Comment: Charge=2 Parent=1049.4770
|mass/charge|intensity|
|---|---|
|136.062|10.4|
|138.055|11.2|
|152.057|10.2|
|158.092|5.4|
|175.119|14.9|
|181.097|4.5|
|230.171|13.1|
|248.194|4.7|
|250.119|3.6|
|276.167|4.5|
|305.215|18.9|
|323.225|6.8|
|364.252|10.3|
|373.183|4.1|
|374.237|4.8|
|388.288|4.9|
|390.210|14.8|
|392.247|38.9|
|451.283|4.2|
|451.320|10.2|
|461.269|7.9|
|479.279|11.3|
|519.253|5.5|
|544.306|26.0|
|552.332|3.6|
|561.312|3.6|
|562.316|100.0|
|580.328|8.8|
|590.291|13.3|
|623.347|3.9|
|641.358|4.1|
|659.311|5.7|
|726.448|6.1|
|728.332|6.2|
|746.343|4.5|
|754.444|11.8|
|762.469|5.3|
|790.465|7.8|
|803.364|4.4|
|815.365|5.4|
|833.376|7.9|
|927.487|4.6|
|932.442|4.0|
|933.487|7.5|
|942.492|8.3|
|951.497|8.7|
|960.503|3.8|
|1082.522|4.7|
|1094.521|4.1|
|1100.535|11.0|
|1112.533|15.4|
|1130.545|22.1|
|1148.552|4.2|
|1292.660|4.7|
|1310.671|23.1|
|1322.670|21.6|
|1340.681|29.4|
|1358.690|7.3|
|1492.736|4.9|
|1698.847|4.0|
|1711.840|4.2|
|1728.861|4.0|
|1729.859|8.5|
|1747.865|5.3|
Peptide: [+304.2071]-SST[+79.9663]PLPTVSSS[+79.9663]AENTR - 0.75; else [+304.2071]-SSTPLPT[+79.9663]VSSS[+79.9663]AENTR - 0.15
Organism: Mus musculus; Measured neutral mass: 2096.939 Da
Annotated peaks under the best match: y(1)-NH3 (158.092); y(1) (175.119); y(2) (276.167); whole tag (305.215); a(1) (364.252); y(3)-NH3 (373.183); y(3) (390.210); b(1) (392.247); a(2) (451.283); b(2)-H2O (461.269); b(2) (479.279); y(4) (519.253); b(3)-H3PO4 (562.316); y(5) (590.291); y(6)-H3PO4 (659.311); y(7)-H3PO4 (746.343); y(8)-H3PO4 (833.376); y(9)-H3PO4 (932.442); y(11)-H3PO4 (1130.545); y(13)-H3PO4 (1340.681)

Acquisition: This sample is of Mus musculus origin. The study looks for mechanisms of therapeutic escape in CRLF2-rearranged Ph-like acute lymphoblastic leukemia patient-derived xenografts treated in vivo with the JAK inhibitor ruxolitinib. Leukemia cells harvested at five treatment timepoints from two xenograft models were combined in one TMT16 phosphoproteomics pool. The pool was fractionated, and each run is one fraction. The sample: run type: fraction series; material: leukemia cells from xenograft; health: CRLF2-rearranged Ph-like B-cell acute lymphoblastic leukemia; treatment: ruxolitinib in vivo; extract: TiO2 phosphopeptide enrichment; mixed channels: ruxolitinib 0, 3, 7, 28, 56 days in two xenograft models; fraction: 12. The protein sample was treated with trypsin for digestion. Tandem mass spectra were obtained on Q Exactive HF by means of HCD fragmentation.